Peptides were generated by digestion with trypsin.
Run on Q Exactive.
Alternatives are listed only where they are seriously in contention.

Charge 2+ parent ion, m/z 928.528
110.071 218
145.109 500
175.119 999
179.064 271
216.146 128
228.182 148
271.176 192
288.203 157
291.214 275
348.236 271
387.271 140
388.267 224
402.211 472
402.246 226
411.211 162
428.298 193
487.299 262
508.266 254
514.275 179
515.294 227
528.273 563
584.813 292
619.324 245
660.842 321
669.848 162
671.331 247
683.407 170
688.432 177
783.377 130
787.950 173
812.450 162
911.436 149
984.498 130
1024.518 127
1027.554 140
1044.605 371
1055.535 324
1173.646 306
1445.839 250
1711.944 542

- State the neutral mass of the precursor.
  In daltons, 1855.041, from (m/z − 1.00728) × 2.

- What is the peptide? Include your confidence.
  (itraq4)-HEK(itraq4)EDGAISTIVLR (confidence 98%)

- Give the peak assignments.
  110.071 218 imm H
145.109 500 cleaved tag
175.119 999 y1
179.064 271 ?
216.146 128 ?
228.182 148 ?
271.176 192 y2-NH3
288.203 157 y2
291.214 275 ?
348.236 271 ?
387.271 140 y3
388.267 224 ?
402.211 472 ?
402.246 226 internal-EK(itraq4)
411.211 162 b2
428.298 193 ?
487.299 262 ?
508.266 254 ?
514.275 179 ?
515.294 227 ?
528.273 563 b7 2+
584.813 292 b8 2+
619.324 245 b9-H2O 2+
660.842 321 ?
669.848 162 b10-H2O 2+
671.331 247 ?
683.407 170 b3
688.432 177 y6
783.377 130 ?
787.950 173 y13 2+
812.450 162 b4
911.436 149 ?
984.498 130 b6
1024.518 127 ?
1027.554 140 ?
1044.605 371 y10
1055.535 324 b7
1173.646 306 y11
1445.839 250 y12
1711.944 542 ?

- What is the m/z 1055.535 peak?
  m/z 1055.535 is assigned as b7, that is, the first 7 residues (HEKEDGA), charge 1+.

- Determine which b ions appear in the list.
  b2, b3, b4, b6, b7 and b8.